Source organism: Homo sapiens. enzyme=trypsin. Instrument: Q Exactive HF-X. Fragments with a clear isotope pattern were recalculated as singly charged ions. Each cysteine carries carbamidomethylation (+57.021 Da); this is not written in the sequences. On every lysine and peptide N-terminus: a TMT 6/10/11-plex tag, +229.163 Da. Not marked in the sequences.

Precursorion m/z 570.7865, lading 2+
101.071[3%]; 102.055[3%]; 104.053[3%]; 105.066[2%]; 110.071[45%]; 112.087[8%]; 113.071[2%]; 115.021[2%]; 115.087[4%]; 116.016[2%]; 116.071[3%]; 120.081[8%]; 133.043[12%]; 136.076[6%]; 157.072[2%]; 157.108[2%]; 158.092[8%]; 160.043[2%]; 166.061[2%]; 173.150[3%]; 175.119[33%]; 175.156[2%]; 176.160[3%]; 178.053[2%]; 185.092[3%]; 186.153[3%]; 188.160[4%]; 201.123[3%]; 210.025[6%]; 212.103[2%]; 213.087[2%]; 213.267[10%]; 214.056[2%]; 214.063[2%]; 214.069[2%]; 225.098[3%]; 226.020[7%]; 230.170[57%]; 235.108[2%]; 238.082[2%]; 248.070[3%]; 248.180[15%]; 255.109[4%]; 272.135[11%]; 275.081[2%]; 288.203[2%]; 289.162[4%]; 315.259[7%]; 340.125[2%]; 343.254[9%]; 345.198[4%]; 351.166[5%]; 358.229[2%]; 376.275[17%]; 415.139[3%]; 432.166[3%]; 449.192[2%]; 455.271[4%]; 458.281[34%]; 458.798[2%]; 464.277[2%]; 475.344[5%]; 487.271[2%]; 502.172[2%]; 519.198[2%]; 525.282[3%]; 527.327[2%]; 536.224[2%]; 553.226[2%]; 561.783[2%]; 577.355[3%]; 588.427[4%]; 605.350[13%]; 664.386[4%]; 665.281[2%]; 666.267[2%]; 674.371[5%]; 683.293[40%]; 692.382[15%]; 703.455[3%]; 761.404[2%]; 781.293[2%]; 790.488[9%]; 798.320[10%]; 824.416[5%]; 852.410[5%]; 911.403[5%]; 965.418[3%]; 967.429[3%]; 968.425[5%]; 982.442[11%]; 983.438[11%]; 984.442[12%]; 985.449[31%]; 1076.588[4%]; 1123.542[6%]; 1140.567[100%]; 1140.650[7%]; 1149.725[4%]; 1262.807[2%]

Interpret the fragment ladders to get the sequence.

Precursor m/z = 570.7865, charge = 2+, neutral mass = 1139.558 Da.

y ladder, read from the C-terminal end, beginning with water plus a proton (19.018):
y1 175.119: +156.101 = R
y2 289.162: +114.043 = N
y3 449.192: +160.030 = C(+57.02)
y4 536.224: +87.032 = S
y5 683.293: +147.069 = F
y6 798.320: +115.027 = D
Gap between the last y ion and the whole peptide (MH+): 342.25 = L/I with the terminal +229.16

Starting from a proton (1.007), the b series reads from the N-terminus:
b1 343.254: +342.247 = L/I with the terminal +229.16
b2 458.281: +115.027 = D
b3 605.350: +147.069 = F
b4 692.382: +87.032 = S
b5 852.410: +160.028 = C(+57.02)
Final b -> MH+ less water: 270.15 = possibly N + R (order not shown)

Sequence matched: LDFSCNR (theoretical mass 1139.560 Da). Note that the steps do not separate L from I.

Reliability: 0.99
Interpreted peaks:
* 112.087 = R-NH3 immonium
* 120.081 = F immonium
* 133.043 = C(cam) immonium
* 157.108 = y1-H2O+
* 158.092 = y1-NH3+
* 175.119 = y1+
* 230.170 = whole tag
* 272.135 = y2-NH3+
* 289.162 = y2+
* 315.259 = a1+
* 343.254 = b1+
* 432.166 = y3-NH3+
* 449.192 = y3+
* 458.281 = b2+
* 519.198 = y4-NH3+
* 536.224 = y4+
* 561.783 = p-H2O++
* 577.355 = a3+
* 605.350 = b3+
* 664.386 = a4+
* 665.281 = y5-H2O+
* 666.267 = y5-NH3+
* 674.371 = b4-H2O+
* 683.293 = y5+
* 692.382 = b4+
* 781.293 = y6-NH3+
* 798.320 = y6+
* 824.416 = a5+
* 852.410 = b5+
* 1140.567 = p+